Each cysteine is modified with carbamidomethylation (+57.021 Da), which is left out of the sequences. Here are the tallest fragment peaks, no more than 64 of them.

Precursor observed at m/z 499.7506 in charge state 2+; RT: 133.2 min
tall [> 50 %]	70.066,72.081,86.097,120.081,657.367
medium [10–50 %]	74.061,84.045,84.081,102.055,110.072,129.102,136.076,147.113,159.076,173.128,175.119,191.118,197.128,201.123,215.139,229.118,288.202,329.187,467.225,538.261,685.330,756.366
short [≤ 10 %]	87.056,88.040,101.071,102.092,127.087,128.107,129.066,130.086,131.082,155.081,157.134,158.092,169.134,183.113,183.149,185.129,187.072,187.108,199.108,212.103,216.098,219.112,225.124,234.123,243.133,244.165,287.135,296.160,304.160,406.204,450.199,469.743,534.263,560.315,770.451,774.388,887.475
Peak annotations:
175.119: y1 +R
304.160: y2 +E
467.225: y3 +Y
538.261: y4 +A
685.330: y5 +F
756.366: y6 +A
243.133: b2 +EI
158.092: y1-17
287.135: y2-17
450.199: y3-17
225.124: b2-18
296.160: b3-18
102.055: a1
215.139: a2
157.134: internal-IA-28
185.129: internal-IA
191.118: internal-AF-28
219.112: internal-AF
84.045: imm E-18
86.097: imm L/I
120.081: imm F
136.076: imm Y
Candidate sequences:
  EIAFAYER, 0.99
Modified residues: none | Bond coverage: 6 of 7 | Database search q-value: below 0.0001 | Protein match: Annexin (anxa2a, Q804G9) | Species: Danio rerio | Measured neutral mass: 997.487 Da

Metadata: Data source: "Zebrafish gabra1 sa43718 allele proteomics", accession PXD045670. The material is from Danio rerio. Proteomics of whole brain homogenates from zebrafish larvae carrying the gabra1 sa43718 nonsense allele compared with wildtype siblings. Pools of nine brains per genotype with two biological replicates were analysed to find proteins with abnormal expression after loss of gabra1 function. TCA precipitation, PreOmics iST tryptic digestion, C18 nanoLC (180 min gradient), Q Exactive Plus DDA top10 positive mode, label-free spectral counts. Conditions of this sample: material: whole brain homogenate. Enzymatic digestion was performed using trypsin.